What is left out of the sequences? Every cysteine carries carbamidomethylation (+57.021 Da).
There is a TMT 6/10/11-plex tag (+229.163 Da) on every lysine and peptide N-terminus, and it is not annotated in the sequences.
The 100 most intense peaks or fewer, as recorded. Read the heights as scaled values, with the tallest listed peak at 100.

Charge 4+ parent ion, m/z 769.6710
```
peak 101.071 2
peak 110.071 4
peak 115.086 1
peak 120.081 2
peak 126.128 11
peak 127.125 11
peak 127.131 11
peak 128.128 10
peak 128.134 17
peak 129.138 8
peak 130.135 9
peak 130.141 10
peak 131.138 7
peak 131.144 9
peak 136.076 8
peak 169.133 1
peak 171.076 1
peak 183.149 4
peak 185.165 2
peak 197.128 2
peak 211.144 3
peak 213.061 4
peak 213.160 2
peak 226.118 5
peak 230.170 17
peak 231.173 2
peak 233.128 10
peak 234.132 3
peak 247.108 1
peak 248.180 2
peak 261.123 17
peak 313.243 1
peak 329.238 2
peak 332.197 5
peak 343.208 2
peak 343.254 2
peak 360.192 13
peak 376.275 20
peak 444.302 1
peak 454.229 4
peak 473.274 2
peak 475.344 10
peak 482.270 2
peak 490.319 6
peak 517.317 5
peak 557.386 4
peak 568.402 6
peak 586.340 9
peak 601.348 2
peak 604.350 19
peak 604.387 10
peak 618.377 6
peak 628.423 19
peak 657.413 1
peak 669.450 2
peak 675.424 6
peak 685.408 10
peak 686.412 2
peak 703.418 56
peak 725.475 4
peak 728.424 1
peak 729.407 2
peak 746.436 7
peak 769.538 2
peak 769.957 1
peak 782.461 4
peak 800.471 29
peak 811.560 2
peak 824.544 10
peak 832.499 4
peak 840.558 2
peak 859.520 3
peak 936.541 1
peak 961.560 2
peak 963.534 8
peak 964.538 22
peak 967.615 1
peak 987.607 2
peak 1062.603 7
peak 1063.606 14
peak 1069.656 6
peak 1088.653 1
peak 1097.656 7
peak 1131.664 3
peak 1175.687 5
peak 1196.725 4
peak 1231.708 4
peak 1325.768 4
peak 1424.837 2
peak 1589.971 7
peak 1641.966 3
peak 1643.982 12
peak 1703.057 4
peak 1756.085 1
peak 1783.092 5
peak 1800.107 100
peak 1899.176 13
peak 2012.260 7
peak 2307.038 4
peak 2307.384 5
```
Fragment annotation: 376.275 -> y1; 628.423 -> b4; 128.134 -> tag reporter; 230.170 -> cleaved tag; 126.128 -> tag reporter; 127.125 -> tag reporter; 127.131 -> tag reporter; 130.141 -> tag reporter; 824.544 -> b6; 128.128 -> tag reporter; 130.135 -> tag reporter; 131.144 -> tag reporter; 136.076 -> imm(Y); 129.138 -> tag reporter; 131.138 -> tag reporter; 746.436 -> y4; 618.377 -> y3; 1069.656 -> y7; 490.319 -> y2; 1175.687 -> b9; 557.386 -> b3; 725.475 -> b5; 859.520 -> y5; 987.607 -> b7; 729.407 -> y4-NH3; 343.254 -> b1; 101.071 -> imm(Q); 231.173 -> cleaved tag 13C; 601.348 -> y3-NH3; 444.302 -> b2; 728.424 -> y4-H2O; 1088.653 -> b8
Suggested sequence: LTLAPVYTSPQLDMSCPLLQQNK (0.99)
Modifications: only the fixed ones
Chemical formula: C131[13C]8H229N31[15N]2O40S2
Calculated mass: 3074.6550 Da
Mass error: -0.0 ppm
Explained intensity: 32%
Bond coverage: 15 of 22
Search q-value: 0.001
Protein match: Nuclear pore membrane glycoprotein 210 (NUP210, Q8TEM1)
Location: 752-774
Protein's organism: Homo sapiens
Residues the ladder does not order: P10-C16, P17-L18

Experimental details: The biological source of the sample is Homo sapiens. Conditions of this sample: material: esophageal biopsy; multiplexed: Barrett's esophagus, paired adjacent normal and non-Barrett's control biopsies. Protease for the digest: trypsin. Data were collected on Q Exactive HF-X. Fragment m/z values are singly charged equivalents where a charge could be assigned, and as recorded otherwise.